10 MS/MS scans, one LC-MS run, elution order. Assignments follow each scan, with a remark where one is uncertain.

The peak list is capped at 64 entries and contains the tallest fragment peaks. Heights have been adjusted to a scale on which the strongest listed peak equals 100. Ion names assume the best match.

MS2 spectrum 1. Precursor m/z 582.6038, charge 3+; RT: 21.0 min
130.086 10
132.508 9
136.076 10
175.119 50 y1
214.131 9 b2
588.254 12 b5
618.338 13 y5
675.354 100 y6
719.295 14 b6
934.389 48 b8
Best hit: GRMENMTNHGTGWVR
How sure: 99%
Other possibilities: none
Elemental formula: C71H112N26O22S2; Backbone bonds with an ion: 7 of 14; Protein match: Translational GTPase TypA (typA, A0ACD4B2Q7)

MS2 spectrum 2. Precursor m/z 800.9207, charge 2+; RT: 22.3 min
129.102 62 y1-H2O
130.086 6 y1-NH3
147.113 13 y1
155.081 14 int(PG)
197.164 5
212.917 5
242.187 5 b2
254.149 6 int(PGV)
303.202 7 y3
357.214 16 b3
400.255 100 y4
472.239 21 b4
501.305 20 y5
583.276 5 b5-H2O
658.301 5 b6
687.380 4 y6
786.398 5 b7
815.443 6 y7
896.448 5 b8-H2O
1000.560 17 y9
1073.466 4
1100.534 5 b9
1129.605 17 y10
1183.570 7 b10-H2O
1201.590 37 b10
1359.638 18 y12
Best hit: KLDDEGKQWTPGVK
How sure: 99%
Other possibilities: none
Elemental formula: C71H113N19O23; Backbone bonds with an ion: 11 of 13

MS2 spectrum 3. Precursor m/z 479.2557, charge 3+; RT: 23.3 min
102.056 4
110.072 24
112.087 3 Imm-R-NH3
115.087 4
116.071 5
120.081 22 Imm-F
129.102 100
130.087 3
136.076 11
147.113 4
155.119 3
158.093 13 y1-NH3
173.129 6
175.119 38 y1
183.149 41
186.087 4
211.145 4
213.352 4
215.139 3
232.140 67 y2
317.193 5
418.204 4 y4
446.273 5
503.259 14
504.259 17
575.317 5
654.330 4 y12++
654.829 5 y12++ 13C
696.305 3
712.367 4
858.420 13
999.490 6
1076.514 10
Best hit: KAADRVVFMADGR
How sure: 90%
Other possibilities: none
Elemental formula: C61H102N20O18S; Backbone bonds with an ion: 4 of 12

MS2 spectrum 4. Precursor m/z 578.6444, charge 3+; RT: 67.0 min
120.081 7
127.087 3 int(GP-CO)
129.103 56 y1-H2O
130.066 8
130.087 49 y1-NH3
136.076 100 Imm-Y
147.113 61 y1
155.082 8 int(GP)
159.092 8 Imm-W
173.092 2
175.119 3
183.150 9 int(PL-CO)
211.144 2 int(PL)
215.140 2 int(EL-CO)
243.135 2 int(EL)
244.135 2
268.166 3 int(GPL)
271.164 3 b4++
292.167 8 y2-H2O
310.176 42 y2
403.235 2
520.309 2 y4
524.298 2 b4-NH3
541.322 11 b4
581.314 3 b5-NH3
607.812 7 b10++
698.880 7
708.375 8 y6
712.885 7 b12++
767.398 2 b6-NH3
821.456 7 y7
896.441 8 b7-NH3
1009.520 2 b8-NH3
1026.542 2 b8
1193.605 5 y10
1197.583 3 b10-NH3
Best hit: RRLDGWELMGPLYK
How sure: 90%
Other possibilities: none
Elemental formula: C79H124N22O20S; Backbone bonds with an ion: 6 of 13

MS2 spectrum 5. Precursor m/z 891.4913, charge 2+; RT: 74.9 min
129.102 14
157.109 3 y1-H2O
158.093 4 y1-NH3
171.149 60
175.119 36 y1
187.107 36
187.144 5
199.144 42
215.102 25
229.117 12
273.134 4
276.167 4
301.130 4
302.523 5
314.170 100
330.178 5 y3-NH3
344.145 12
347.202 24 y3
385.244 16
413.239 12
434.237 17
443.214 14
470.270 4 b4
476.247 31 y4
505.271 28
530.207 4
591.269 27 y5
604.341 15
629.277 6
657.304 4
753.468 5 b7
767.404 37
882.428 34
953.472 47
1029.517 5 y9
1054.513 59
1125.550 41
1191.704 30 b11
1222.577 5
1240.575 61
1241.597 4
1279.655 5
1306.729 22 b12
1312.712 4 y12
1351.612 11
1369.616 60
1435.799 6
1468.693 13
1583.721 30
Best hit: RLAELVAPLIDDETAR
How sure: 90%
Other possibilities: none
Elemental formula: C77H132N22O26; Backbone bonds with an ion: 6 of 15
Likely co-fragmented peptide: VVDVEDATADYVASATR (2+), giving 199.144 [b2] | 276.167 [y2] | 314.170 [b3] | 413.239 [b4] | 434.237 [y4] | 505.271 [y5] | 604.341 [y6] | 657.304 [b6] | 767.404 [y7] | 882.428 [y8] | 953.472 [y9] | 1054.513 [y10] | 1125.550 [y11] | 1240.575 [y12] | 1369.616 [y13] | 1468.693 [y14] | 1583.721 [y15]

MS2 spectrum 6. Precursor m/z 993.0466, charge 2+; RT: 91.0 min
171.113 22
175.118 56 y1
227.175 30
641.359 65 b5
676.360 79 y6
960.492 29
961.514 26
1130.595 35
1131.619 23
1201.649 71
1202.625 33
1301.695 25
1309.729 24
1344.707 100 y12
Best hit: ELRLEPPVIFDTELASR
How sure: 60%
Other possibilities: something else 40%

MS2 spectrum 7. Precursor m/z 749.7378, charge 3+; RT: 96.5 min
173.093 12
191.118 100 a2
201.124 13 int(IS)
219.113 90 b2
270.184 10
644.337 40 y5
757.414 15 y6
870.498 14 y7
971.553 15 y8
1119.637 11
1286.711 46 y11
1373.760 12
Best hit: AFVGLTGDISPAFTLLPRDEK
How sure: 90%
Other possibilities: none
Elemental formula: C103H163N25O31; Backbone bonds with an ion: 6 of 20

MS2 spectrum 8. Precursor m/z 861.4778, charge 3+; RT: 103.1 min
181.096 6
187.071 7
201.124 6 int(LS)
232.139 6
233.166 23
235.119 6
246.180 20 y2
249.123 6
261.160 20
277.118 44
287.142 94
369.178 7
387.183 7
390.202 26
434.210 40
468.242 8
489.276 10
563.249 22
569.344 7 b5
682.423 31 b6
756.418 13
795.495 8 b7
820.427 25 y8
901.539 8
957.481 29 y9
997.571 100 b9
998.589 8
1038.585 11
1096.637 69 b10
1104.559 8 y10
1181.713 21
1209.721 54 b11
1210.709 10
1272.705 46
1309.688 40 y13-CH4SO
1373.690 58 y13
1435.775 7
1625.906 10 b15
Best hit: IRDLALLSDVLPTAFHGLM[+15.9949]EAGVK
How sure: 90%
Other possibilities: none
Elemental formula: C116H192N30O34S; Backbone bonds with an ion: 10 of 23

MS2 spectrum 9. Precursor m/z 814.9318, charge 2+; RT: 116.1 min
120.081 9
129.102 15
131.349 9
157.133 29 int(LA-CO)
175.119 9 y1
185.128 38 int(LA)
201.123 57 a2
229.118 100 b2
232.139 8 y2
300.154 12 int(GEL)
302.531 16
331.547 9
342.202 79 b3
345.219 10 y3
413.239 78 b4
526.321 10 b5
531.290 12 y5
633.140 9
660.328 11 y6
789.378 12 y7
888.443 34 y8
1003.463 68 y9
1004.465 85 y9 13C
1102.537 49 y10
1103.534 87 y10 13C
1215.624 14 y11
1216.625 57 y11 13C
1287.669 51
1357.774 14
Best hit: DLLALVDVEEGELGR via the M+1 peak
How sure: 90%
Other possibilities: none
Elemental formula: C70H118N18O26; Backbone bonds with an ion: 12 of 14

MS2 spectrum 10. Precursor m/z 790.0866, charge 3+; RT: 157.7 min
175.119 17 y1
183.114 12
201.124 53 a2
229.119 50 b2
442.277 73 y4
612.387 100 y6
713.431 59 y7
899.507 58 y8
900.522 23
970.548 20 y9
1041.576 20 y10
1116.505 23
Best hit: EVVTEDEIAEIVAAWTGIPVAR
How sure: 90%
Other possibilities: none
Elemental formula: C106H170N26O35; Backbone bonds with an ion: 8 of 21; Protein match: Chaperone protein ClpB (clpB_1, A0A4Y4B7Q1)

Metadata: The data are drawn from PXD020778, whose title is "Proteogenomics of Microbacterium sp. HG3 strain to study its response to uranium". The material is from Microbacterium sp. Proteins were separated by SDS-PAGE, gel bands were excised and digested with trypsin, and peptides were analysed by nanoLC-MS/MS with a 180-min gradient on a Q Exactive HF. Protease used: trypsin. The spectra were recorded on Q Exactive HF.